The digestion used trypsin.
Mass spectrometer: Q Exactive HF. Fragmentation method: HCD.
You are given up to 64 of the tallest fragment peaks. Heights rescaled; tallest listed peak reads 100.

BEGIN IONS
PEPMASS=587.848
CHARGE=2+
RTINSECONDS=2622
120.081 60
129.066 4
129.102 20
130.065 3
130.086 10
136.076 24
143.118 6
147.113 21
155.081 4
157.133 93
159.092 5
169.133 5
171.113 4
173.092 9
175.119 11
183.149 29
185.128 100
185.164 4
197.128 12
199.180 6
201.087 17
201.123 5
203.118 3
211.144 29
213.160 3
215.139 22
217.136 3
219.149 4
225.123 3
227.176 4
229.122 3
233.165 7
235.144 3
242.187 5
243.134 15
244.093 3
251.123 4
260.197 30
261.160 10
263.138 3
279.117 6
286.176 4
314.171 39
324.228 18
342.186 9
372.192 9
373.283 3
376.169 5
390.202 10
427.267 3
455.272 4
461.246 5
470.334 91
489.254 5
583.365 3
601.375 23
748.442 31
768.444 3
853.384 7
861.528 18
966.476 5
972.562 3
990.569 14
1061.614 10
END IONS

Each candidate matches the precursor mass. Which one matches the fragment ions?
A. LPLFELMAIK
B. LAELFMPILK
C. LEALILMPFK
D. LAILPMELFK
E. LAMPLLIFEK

B
The b and y ion matches total 5 for A, 11 for B, 6 for C, 5 for D and 4 for E.

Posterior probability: 0.99
Annotated peaks:
- imm. F, 120.081
- y1-H2O, 129.102
- y1-NH3, 130.086
- y1, 147.113
- a2, 157.133
- int. AE-CO, 173.092
- int. PI-CO, 183.149
- b2, 185.128
- int. IL-CO, 199.180
- int. AE, 201.087
- int. PI, 211.144
- int. EL-CO, 215.139
- int. EL-H2O, 225.123
- int. IL, 227.176
- int. LF-CO, 233.165
- y2-H2O, 242.187
- int. EL, 243.134
- int. FM-CO, 251.123
- y2, 260.197
- int. LF, 261.160
- int. FM, 279.117
- a3, 286.176
- b3, 314.171
- int. PIL, 324.228
- int. MPI, 342.186
- int. ELF-H2O, 372.192
- y3, 373.283
- int. FMP, 376.169
- int. ELF, 390.202
- int. MPIL, 455.272
- y4, 470.334
- int. LFMP, 489.254
- y5, 601.375
- y6, 748.442
- y7, 861.528
- y8-H2O, 972.562
- y8, 990.569
- y9, 1061.614